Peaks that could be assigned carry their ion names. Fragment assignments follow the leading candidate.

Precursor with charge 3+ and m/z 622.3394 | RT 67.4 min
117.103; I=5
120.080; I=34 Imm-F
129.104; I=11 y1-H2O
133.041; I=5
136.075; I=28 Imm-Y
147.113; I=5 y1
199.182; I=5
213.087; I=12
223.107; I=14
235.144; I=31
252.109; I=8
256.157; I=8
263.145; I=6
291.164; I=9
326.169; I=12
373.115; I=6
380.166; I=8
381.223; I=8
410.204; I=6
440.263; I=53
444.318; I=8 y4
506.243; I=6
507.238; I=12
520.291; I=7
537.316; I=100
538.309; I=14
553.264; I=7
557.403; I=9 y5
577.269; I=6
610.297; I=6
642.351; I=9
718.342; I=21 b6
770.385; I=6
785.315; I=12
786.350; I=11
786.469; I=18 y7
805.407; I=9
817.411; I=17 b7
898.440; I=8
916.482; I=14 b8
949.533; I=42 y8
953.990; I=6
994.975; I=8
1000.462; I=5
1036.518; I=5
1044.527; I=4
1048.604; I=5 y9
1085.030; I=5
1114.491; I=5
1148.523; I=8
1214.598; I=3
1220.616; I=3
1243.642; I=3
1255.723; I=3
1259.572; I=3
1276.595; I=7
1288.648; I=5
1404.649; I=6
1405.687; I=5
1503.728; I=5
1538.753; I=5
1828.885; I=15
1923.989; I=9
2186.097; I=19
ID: FKETPDVVYNDIALLK (confidence 90%)
Modified residues: none | Calculated monoisotopic mass: 1863.9982 Da | Matched intensity: 28% | Bond coverage: 7 of 15 | Neutral mass: 1863.996 Da | Stretches of unproven order: F1-D6, N10-D11, A13-L15

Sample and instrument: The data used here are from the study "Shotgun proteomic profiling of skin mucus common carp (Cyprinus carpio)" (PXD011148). In terms of species, the sample is from Cyprinus carpio. Conditions of this sample: material: skin mucus; treatment: non-exposed control; group: non-exposed control. Protease for the digest: trypsin. The experiment used TripleTOF 5600 as its mass spectrometer.